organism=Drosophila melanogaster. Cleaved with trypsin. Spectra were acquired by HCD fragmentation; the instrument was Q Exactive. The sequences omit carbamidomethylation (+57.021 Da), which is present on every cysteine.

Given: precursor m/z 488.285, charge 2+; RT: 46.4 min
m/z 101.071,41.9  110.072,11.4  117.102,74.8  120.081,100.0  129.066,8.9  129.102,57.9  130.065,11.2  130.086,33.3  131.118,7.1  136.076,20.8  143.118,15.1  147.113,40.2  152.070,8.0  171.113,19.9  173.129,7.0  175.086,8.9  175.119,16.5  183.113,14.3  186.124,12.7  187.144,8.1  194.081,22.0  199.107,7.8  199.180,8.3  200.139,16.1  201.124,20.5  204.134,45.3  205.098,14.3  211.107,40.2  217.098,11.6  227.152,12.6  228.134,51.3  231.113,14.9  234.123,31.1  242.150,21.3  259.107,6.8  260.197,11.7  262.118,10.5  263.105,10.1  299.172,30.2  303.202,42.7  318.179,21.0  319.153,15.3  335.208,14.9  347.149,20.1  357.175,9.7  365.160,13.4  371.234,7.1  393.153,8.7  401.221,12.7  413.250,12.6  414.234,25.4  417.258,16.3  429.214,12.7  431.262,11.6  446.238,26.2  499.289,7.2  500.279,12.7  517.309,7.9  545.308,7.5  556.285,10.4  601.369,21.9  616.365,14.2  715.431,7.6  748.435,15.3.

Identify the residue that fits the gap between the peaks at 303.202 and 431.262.
Spacing 128.060 -> glutamine (Q), residue mass 128.059.

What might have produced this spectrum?
1. VQFGLQVGK (confidence 99%)

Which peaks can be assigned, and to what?
120.081 = immonium F | 129.102 = y1-H2O | 228.134 = b2 | 204.134 = y2 | 303.202 = y3 | 101.071 = immonium Q | 147.113 = y1 | 211.107 = b2-NH3 | 130.086 = y1-NH3 | 299.172 = internal GLQ | 446.238 = internal QFGL | 414.234 = y4-NH3 | 601.369 = y6 | 318.179 = internal FGL | 200.139 = a2 | 748.435 = y7 | 186.124 = y2-H2O | 413.250 = y4-H2O | 431.262 = y4 | 545.308 = b5

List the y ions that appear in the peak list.
y1, y2, y3, y4, y6 and y7.

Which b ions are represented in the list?
b2 and b5.